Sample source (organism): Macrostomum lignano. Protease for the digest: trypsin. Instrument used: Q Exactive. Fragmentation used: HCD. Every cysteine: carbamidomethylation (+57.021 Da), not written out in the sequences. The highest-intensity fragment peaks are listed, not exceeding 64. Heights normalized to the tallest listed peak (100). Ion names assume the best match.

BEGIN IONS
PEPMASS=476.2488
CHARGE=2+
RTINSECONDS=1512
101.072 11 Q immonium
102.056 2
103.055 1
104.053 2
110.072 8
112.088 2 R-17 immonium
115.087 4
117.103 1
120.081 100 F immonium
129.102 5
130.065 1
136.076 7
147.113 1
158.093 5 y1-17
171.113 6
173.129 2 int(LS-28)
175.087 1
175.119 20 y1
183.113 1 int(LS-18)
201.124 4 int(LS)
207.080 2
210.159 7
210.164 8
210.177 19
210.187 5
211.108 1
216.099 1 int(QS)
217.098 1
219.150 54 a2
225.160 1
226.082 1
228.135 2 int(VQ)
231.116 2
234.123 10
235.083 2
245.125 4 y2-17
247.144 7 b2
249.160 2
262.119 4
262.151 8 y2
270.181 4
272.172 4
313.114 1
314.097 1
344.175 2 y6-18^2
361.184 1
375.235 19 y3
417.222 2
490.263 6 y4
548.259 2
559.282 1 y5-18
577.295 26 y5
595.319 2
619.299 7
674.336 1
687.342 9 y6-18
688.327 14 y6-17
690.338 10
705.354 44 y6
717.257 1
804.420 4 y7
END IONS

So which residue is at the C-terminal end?
Arginine, written R.

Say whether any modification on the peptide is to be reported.
No.

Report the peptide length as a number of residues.
8 residues long.

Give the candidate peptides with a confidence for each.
{"FVQSDLSR": "very high"}
Likely interfering peptide: NFAAMNQR, charge 2, m/z 476.23; its peaks: 262.119 b2, 417.222 y3, 548.259 y4, 619.299 y5, 690.338 y6